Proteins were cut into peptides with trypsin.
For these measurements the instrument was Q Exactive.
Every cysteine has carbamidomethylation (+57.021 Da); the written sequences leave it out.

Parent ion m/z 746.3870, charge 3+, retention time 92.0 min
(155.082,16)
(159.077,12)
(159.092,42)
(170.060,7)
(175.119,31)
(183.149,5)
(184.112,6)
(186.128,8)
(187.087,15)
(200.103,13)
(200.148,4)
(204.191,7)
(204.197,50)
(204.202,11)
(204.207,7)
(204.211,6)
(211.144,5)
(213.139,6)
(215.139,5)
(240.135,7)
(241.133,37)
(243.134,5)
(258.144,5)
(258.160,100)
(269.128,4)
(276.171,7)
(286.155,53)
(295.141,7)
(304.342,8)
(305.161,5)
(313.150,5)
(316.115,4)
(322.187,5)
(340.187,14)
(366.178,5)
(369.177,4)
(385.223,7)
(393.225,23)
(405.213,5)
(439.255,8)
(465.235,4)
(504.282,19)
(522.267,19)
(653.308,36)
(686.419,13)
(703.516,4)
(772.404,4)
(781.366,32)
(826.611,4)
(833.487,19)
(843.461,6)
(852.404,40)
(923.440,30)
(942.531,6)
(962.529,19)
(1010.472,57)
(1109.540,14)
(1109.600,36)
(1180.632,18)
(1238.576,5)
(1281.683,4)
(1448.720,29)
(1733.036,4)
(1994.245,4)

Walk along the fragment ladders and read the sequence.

Charge 3+ and m/z 746.3870 put the neutral mass of the precursor at 2236.139 Da.

y ladder (C-terminus first), start = water + proton (19.018):
y1 175.119: +156.101 = R
y2 322.187: +147.068 = F
y3 393.225: +71.038 = A
y4 522.267: +129.042 = E
y5 653.308: +131.041 = M
y6 781.366: +128.058 = Q
y7 852.404: +71.038 = A
y8 923.440: +71.036 = A
y9 1010.472: +87.032 = S
y10 1109.540: +99.068 = V
y11 1238.576: +129.036 = E
y13 1448.720: +210.144 = a gap that could be L/I + P
From the last y ion to the intact peptide (MH+): 788.43 = a stretch of undetermined residues

Reading from the N-terminal end, the b series starts at a proton (1.007):
b2 286.155: +285.148 = a gap that could be E + R, or V + W
b3 385.223: +99.068 = V

Across the two ladders, b 385.223 to the complement of y 1448.720: 404.21 = a stretch of undetermined residues

Putting the steps together: [285.148 Da]V[404.21 Da][210.144 Da]EVSAAQMEAFR. This is not a full sequence.

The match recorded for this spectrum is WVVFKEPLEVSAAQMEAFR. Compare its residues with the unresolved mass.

285.148 Da is WV, whose residues add up to 285.148.
404.21 Da is FKE, whose residues add up to 404.206.
210.144 Da is PL, whose residues add up to 210.137.
Peptide mass: 2236.135 Da (calculated).

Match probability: 99%
Ion assignments: 159.08 internal-SA | 159.09 Imm-W | 175.12 y1+ | 183.15 internal-PL-CO | 200.10 internal-AQ | 211.14 internal-PL | 215.14 internal-LE-CO | 240.14 internal-KE-H2O | 243.13 internal-LE | 258.14 internal-KE | 258.16 a2+ | 276.17 internal-FK | 286.16 b2+ | 305.16 y2-NH3+ | 322.19 y2+ | 340.19 internal-EPL | 385.22 b3+ | 393.23 y3+ | 405.21 internal-FKE | 439.26 internal-PLEV | 504.28 internal-VFKE | 522.27 y4+ | 653.31 y5+ | 772.40 b6-NH3+ | 781.37 y6+ | 852.40 y7+ | 923.44 y8+ | 1010.47 y9+ | 1109.54 y10+ | 1238.58 y11+ | 1448.72 y13+